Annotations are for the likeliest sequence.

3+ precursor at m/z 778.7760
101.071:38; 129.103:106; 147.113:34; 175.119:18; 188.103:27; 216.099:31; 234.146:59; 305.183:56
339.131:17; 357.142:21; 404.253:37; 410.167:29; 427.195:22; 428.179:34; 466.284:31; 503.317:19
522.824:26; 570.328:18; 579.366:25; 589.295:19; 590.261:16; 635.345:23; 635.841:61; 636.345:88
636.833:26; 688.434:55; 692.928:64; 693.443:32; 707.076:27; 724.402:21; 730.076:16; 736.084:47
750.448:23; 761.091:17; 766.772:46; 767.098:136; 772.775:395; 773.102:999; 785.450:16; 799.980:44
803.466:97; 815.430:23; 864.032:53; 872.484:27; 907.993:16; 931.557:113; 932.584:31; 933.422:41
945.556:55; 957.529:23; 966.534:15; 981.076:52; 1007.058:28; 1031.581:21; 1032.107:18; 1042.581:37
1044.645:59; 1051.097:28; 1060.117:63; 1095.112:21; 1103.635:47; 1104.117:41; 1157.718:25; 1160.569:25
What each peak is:
- 101.071: a1
- 129.103: y1-H2O
- 147.113: y1
- 188.103: a2
- 216.099: b2
- 234.146: y2
- 305.183: y3
- 357.142: b4-NH3
- 404.253: y4
- 427.195: b5-H2O
- 428.179: b5-NH3
- 466.284: y9(2+)
- 503.317: y5
- 522.824: y10(2+)
- 579.366: y11(2+)
- 589.295: b11(2+)
- 590.261: b6-H2O
- 636.833: b12-H2O(2+)
- 688.434: y7
- 692.928: y13(2+)
- 707.076: y20(3+)
- 736.084: y21(3+)
- 750.448: y14(2+)
- 772.775: precursor-H2O(3+)
- 773.102: precursor-NH3(3+)
- 785.450: y8-H2O
- 799.980: y15(2+)
- 803.466: y8
- 815.430: b15-NH3(2+)
- 864.032: y16(2+)
- 907.993: b17-NH3(2+)
- 931.557: y9
- 933.422: b9-NH3
- 945.556: y17(2+)
- 957.529: b18-NH3(2+)
- 981.076: y18(2+)
- 1007.058: b19-NH3(2+)
- 1031.581: y19(2+)
- 1042.581: b20-NH3(2+)
- 1044.645: y10
- 1051.097: b20(2+)
- 1060.117: y20(2+)
- 1095.112: y21-NH3(2+)
- 1103.635: y21(2+)
- 1157.718: y11
- 1160.569: b11-NH3
Possible identities:
1) QSGTAYKVDVQLLKDGKVVASK 99%
PTMs: none | Molecular formula: C103H176N28O33 | Calculated mass: 2333.2955 Da | Explained intensity: 83% | Cleavages seen: 19 of 21 | Protein match: S-layer protein (slp, Q6M088) | Organism: Methanococcus maripaludis

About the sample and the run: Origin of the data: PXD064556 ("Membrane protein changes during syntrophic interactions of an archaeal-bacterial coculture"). The study's record names Nitratidesulfovibrio vulgaris str. Hildenborough and Methanococcus maripaludis S2. The sample: treatment: monoculture; material: whole cells; medium: CCMA medium, anaerobic, 37 °C; time: stationary phase. The enzyme used for digestion was trypsin. Tandem mass spectra were obtained on Orbitrap Exploris 480 by means of HCD fragmentation.